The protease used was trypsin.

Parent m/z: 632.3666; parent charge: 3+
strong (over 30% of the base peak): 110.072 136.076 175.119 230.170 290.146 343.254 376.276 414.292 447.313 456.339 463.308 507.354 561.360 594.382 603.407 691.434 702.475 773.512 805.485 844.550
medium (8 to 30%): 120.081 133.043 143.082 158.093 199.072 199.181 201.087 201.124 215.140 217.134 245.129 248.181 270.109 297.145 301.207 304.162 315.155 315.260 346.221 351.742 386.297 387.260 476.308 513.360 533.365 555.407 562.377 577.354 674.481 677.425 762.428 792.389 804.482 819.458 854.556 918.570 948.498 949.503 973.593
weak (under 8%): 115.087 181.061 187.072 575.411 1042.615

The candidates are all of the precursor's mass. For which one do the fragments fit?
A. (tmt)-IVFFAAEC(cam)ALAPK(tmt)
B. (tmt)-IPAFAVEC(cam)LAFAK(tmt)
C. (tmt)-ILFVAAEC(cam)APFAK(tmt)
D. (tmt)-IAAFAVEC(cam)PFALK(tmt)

C, i.e. (tmt)-ILFVAAEC(cam)APFAK(tmt). For the b and y ions, the match counts are 2 for A, 4 for B, 12 for C and 3 for D.

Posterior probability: 99%
Matched peaks: int AA-CO (115.087); imm(F) (120.081); imm(C(cam)) (133.043); int AA (143.082); int AE (201.087); int PF-CO (217.134); intact tag (230.170); int PF (245.129); a1 (315.260); b1 (343.254); y4++ (346.221); y1 (376.276); y2 (447.313); b2 (456.339); a3 (575.411); y3-NH3 (577.354); y3 (594.382); b3 (603.407); a4 (674.481); y4 (691.434); b4 (702.475); b5 (773.512); b6 (844.550); b7 (973.593)